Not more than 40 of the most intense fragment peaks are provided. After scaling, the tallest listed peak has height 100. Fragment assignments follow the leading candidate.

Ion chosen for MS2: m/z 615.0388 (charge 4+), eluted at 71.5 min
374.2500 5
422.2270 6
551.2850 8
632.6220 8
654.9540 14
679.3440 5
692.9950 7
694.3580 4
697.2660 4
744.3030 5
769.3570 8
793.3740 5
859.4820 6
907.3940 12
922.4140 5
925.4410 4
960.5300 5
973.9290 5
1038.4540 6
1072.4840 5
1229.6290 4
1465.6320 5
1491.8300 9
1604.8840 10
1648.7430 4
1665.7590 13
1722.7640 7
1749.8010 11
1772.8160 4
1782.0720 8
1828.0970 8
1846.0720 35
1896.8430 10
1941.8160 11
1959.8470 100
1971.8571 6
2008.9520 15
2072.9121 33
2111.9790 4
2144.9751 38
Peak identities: y4 (551.2850), y5 +Q (679.3440), y6 +N (793.3740), y7 +E (922.4140), y13 (1665.7590), y15 +FM(+15.99) (1959.8470), y16 +I (2072.9121), y17^2 +A (1072.4840), y13-NH3 (1648.7430), y15-H2O (1941.8160)
Proposed peptides:
1) EAIAIFM(+15.99)EHSFKDENQEFQK	0.90
Chemical formula: C109H161N27O36S
Calculated mass: 2456.1318 Da
Matched intensity: 41%
Cleavages seen: 8 of 19
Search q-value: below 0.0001
Neutral mass: 2456.126 Da

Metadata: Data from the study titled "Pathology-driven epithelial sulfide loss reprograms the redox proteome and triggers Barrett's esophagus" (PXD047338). The sample was sourced from Homo sapiens. Sample details: material: esophageal biopsy. The proteins had been digested by trypsin. Instrument used: timsTOF Pro 2.